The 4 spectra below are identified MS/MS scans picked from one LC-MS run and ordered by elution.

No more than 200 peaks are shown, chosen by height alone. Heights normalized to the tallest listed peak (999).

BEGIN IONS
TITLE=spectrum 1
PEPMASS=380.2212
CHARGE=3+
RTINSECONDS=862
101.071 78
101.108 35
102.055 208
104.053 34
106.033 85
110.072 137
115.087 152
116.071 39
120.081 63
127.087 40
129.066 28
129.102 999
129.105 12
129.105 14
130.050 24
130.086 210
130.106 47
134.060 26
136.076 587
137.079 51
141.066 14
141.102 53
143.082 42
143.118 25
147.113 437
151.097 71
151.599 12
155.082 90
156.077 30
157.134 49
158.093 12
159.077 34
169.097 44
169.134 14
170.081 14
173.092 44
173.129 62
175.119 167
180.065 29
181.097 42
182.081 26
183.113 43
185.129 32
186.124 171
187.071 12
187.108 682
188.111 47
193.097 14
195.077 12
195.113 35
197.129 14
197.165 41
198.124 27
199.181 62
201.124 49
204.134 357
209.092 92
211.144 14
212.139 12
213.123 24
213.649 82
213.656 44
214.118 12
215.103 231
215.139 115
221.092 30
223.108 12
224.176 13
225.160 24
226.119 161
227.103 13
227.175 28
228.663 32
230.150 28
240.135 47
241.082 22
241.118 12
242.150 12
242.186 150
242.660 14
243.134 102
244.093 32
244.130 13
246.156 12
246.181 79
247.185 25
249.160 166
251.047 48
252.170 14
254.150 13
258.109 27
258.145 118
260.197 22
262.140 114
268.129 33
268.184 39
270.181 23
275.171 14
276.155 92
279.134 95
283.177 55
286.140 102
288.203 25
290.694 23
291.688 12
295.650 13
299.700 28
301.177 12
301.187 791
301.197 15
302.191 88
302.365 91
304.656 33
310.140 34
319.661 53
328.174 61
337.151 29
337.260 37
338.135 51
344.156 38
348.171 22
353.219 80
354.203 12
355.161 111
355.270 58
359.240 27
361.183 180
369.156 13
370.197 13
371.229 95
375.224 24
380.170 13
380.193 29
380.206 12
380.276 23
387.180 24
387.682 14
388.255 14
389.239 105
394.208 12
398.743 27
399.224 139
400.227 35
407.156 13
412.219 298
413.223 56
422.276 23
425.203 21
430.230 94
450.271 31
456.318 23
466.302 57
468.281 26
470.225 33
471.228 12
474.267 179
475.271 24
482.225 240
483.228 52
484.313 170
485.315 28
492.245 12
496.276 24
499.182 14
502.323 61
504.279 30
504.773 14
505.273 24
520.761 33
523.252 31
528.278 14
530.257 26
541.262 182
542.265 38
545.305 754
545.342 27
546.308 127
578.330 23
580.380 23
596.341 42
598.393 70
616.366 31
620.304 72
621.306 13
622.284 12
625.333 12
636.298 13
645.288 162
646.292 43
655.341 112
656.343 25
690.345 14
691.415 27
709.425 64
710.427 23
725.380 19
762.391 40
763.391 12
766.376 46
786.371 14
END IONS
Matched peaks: y1 +K (147.113); y2 +G (204.134); y3 +P (301.187); y3(2+) (151.097); y4 +E (430.230); y6 +PQ (655.341); y6(2+) (328.174); b2 +LK (242.186); b3 +I (355.270); b4 +E (484.313); b4(2+) (242.660); b6 +PQ (709.425); y1-H2O (129.102); y1-NH3 (130.086); y2-H2O (186.124); y2-NH3 (187.108); y3-H2O (283.177); y4-H2O (412.219); y5-NH3 (541.262); y6-NH3(2+) (319.661); y7-H2O (766.376); y9-H2O(2+) (504.279); y9-NH3(2+) (504.773); b2-H2O (224.176); b2-NH3 (225.160); b3-H2O (337.260); b3-H2O(2+) (169.134); b4-H2O (466.302); b6-H2O (691.415); a4 (456.318); EPQ-H2O internal (337.151); KIE-H2O internal (353.219); EPQ internal (355.161); KIE internal (371.229); KIEP internal (468.281); immonium Q (101.071); immonium K (101.108); immonium E (102.055); y3(2+) M+1 (151.599); y2-NH3 M+1 (188.111); y3 M+1 (302.191); y4-H2O M+1 (413.223); b4 M+1 (485.315); y5-NH3 M+1 (542.265); y6 M+1 (656.343); b6 M+1 (710.427)
Plausible peptides:
#1 LKIEPQEPGK (prob. 0.99)
Theoretical neutral mass: 1137.6394 Da | Explained intensity: 44% | Protein: Elongation factor G (fusA, Q5ZYP6) | Organism: Legionella pneumophila | Neutral mass: 1137.642 Da | Order taken from the database: L1-K2, P5-Q6

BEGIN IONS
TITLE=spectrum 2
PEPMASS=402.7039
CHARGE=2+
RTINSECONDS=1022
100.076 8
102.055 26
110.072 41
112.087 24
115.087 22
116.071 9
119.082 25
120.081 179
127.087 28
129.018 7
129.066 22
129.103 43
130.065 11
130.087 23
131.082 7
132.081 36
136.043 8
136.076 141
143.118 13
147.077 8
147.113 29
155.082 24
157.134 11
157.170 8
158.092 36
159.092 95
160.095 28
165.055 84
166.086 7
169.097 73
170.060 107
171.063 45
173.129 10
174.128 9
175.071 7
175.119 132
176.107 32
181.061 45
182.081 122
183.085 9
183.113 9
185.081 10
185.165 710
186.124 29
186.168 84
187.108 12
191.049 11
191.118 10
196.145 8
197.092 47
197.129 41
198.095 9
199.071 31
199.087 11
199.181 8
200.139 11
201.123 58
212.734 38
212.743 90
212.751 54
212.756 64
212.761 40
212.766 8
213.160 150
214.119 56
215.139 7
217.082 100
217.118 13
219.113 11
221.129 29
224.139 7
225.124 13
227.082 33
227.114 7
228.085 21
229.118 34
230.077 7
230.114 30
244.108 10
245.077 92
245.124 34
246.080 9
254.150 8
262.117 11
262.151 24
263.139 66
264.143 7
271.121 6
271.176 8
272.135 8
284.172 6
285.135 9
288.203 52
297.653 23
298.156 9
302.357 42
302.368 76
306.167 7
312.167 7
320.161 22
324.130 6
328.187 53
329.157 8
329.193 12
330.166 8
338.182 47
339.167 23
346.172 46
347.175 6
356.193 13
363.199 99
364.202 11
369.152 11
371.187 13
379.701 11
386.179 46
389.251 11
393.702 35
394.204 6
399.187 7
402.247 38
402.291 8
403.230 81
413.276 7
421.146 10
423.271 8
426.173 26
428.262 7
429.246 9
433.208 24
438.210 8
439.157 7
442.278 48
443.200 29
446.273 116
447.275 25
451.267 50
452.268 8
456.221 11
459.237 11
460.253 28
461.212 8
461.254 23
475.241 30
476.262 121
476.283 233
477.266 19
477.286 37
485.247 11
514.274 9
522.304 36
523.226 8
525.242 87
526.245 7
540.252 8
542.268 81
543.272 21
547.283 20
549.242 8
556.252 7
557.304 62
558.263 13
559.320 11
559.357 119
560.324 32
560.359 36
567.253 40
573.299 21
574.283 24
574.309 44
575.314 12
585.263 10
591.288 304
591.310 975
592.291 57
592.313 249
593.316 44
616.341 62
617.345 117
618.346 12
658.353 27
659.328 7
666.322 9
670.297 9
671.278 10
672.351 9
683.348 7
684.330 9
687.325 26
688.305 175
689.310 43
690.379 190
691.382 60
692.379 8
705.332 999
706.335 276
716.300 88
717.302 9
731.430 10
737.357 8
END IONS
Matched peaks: y1 +F (166.086); y2 +P (263.139); y3 +G (320.161); y4 +R (476.262); y5 +D (591.288); y6 +N (705.332); b2 +VN (214.119); b4 +DR (485.247); b5 +G (542.268); y4-NH3 (459.237); y6-H2O (687.325); y6-NH3 (688.305); b2-NH3 (197.092); b5-NH3 (525.242); a2 (186.124); a5 (514.274); parent-H2O(2+) (393.702); DRG internal (329.157); NDR internal (386.179); NDRG internal (443.200); immonium R-NH3 (112.087); immonium F (120.081); b2-NH3 M+1 (198.095); y2 M+1 (264.143); parent-H2O(2+) M+1 (394.204); y4 M+1 (477.266); b5-NH3 M+1 (526.245); b5 M+1 (543.272); y5 M+1 (592.291); y6-NH3 M+1 (689.310); y6 M+1 (706.335)
Plausible peptides:
#1 VNDRGPF (prob. 0.98)
Theoretical neutral mass: 803.3926 Da | Explained intensity: 28% | Neutral mass: 803.393 Da | Order taken from the database: none

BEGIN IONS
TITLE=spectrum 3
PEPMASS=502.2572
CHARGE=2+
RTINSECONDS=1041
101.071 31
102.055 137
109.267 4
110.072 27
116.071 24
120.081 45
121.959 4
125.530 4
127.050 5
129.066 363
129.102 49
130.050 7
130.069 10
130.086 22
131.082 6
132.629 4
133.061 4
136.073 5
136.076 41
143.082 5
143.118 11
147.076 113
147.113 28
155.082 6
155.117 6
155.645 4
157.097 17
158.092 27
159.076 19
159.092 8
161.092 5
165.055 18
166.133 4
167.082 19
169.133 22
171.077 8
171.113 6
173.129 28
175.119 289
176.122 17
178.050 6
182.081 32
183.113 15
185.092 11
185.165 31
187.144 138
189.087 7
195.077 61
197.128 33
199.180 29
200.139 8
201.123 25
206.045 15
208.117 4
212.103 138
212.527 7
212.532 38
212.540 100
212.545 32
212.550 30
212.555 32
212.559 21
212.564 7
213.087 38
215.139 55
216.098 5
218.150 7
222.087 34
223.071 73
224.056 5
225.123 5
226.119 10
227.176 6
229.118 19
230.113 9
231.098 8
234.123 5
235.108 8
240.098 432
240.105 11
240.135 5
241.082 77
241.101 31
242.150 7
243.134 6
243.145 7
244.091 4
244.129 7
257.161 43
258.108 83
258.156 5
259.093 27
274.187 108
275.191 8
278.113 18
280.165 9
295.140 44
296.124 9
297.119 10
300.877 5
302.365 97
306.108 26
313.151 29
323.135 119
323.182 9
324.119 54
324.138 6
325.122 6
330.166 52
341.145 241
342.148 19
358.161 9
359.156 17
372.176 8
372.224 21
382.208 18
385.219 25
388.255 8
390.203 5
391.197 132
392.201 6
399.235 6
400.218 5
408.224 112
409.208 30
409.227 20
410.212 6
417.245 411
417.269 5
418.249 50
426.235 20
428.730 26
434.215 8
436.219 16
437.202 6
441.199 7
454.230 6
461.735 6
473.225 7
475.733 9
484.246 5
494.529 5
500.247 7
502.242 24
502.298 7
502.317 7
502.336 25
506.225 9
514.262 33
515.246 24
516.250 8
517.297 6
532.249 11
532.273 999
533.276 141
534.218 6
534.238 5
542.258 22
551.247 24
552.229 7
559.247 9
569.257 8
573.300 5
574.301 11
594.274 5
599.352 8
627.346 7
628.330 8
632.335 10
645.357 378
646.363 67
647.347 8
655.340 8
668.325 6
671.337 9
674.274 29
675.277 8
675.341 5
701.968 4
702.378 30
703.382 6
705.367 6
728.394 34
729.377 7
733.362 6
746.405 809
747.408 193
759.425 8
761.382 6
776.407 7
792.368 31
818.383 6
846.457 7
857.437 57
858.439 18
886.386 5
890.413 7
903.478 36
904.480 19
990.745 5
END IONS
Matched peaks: y1 +R (175.119); y2 +V (274.187); y3 +E[Methyl] (417.245); y4 +D (532.273); y5 +L (645.357); y5(2+) (323.182); y6 +T (746.405); b2 +EQ (258.108); b3 +T (359.156); y1-NH3 (158.092); y2-NH3 (257.161); y3-H2O (399.235); y3-NH3 (400.218); y4-H2O (514.262); y4-NH3 (515.246); y5-H2O (627.346); y5-NH3 (628.330); y6-H2O (728.394); y6-NH3 (729.377); y7-NH3 (857.437); y7-H2O(2+) (428.730); b2-H2O (240.098); b2-NH3 (241.082); b3-H2O (341.145); b4-H2O (454.230); b5-H2O (569.257); a1 (102.055); a2 (230.113); TL-CO internal (187.144); TL-H2O internal (197.128); LD-CO internal (201.123); TL internal (215.139); E[Methyl]V-H2O internal (225.123); LD internal (229.118); DE[Methyl]-CO internal (231.098); E[Methyl]V internal (243.134); DE[Methyl] internal (259.093); TLD internal (330.166); DE[Methyl]V internal (358.161); LDE[Methyl] internal (372.176); TLDE[Methyl] internal (473.225); immonium Q (101.071); y1 M+1 (176.122); y2 M+1 (275.191); b3-H2O M+1 (342.148); y3 M+1 (418.249); y4-NH3 M+1 (516.250); y4 M+1 (533.276); y5 M+1 (646.363); y6 M+1 (747.408); y7-NH3 M+1 (858.439)
Plausible peptides:
#1 EQTLDE[Methyl]VR (prob. 0.90)
Theoretical neutral mass: 1002.4982 Da | Explained intensity: 62% | Neutral mass: 1002.500 Da | Order taken from the database: E1-Q2

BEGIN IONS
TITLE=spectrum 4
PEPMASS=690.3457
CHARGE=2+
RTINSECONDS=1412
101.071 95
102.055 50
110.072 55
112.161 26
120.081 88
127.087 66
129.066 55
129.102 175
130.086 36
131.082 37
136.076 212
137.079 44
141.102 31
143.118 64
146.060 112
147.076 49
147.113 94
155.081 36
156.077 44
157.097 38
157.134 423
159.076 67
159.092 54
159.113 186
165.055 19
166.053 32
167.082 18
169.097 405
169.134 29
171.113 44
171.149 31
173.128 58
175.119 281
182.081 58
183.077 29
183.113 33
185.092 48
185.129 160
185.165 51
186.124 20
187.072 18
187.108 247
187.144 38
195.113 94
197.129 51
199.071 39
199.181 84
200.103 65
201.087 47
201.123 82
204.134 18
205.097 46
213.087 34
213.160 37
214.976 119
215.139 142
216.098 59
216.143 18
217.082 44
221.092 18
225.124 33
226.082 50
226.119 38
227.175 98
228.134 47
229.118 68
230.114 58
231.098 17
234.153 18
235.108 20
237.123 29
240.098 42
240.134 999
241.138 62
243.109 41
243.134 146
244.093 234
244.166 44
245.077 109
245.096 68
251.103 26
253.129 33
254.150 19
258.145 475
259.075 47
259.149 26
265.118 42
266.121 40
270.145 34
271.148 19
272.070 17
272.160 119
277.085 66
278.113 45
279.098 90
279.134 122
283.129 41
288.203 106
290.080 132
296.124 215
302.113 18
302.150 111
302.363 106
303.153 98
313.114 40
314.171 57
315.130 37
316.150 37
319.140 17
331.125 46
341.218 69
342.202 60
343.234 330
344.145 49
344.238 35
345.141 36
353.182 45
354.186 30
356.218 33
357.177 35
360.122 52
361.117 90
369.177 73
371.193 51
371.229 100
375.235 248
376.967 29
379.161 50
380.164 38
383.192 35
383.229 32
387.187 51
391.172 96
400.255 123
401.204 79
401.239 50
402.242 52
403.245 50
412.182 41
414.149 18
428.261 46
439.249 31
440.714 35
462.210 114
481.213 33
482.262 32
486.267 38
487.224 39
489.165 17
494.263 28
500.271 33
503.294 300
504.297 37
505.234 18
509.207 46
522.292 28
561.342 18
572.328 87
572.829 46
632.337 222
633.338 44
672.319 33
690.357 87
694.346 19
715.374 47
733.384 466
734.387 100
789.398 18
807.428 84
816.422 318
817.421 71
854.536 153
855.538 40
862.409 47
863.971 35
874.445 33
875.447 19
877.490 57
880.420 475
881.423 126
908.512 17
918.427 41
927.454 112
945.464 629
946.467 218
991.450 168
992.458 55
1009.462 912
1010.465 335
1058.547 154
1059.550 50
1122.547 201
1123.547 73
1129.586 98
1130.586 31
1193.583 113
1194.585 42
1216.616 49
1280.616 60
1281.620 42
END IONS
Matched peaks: y1 +R (175.119); y2 +L (288.203); y3 +S (375.235); y4 +Q (503.294); y5 +Q[Deamidated] (632.337); y6 +T (733.384); y7 +M[Oxidation] (880.420); y7(2+) (440.714); y8 +E (1009.462); y8(2+) (505.234); y9 +I (1122.547); y10 +A (1193.583); y11 +S (1280.616); b2 +VS (187.108); b3 +A (258.145); b4 +I (371.229); b5 +E (500.271); y4-NH3 (486.267); y6-H2O (715.374); y7-CH4SO (816.422); y7-H2O (862.409); y8-CH4SO (945.464); y8-H2O (991.450); y9-CH4SO (1058.547); y10-CH4SO (1129.586); y11-CH4SO (1216.616); b2-H2O (169.097); b3-H2O (240.134); b5-H2O (482.262); a2 (159.113); a4 (343.234); SA-CO internal (131.082); AI-CO internal (157.134); SA internal (159.076); SL-CO internal (173.128); SL-H2O internal (183.113); AI internal (185.129); SL internal (201.123); TQ[Deamidated]-H2O internal (213.087); IE-CO internal (215.139); QS internal (216.098); IE-H2O internal (225.124); TQ[Deamidated] internal (231.098); IE internal (243.134); SAI-H2O internal (254.150); EM[Oxidation]-H2O internal (259.075); SAI internal (272.160); EM[Oxidation] internal (277.085); AIE internal (314.171); Q[Deamidated]QS internal (345.141); SAIE internal (401.204); immonium Q (101.071); immonium E (102.055); IE-CO internal M+1 (216.143); b3-H2O M+1 (241.138); b3 M+1 (259.149); a4 M+1 (344.238); y4 M+1 (504.297); y5 M+1 (633.338); y6 M+1 (734.387); y7-CH4SO M+1 (817.421); y7 M+1 (881.423); y8-CH4SO M+1 (946.467); y8-H2O M+1 (992.458); y8 M+1 (1010.465); y9-CH4SO M+1 (1059.550); y9 M+1 (1123.547); y10-CH4SO M+1 (1130.586); y10 M+1 (1194.585); y11 M+1 (1281.620)
Plausible peptides:
#1 VSAIEM[Oxidation]TQ[Deamidated]QSLR (prob. 0.95)
Theoretical neutral mass: 1378.6762 Da | Explained intensity: 60% | Neutral mass: 1378.677 Da | Order taken from the database: none

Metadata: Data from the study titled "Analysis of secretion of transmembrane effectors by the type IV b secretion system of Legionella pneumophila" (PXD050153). Taxonomy: Legionella pneumophila. The study asks how transmembrane-domain effectors of Legionella pneumophila are secreted by the type IVb (Dot/Icm) secretion system. Bacterial crude membranes were separated on a sucrose density gradient into 12 fractions, and fractions were analysed by in-gel digestion and LC-MS/MS to profile effector localisation. Some inner membrane samples were urea-extracted before analysis. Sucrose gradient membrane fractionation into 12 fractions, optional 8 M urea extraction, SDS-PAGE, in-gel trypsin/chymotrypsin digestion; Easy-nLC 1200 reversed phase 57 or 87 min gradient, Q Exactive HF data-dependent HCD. The enzyme used for digestion was trypsin. Method used for fragmentation: HCD.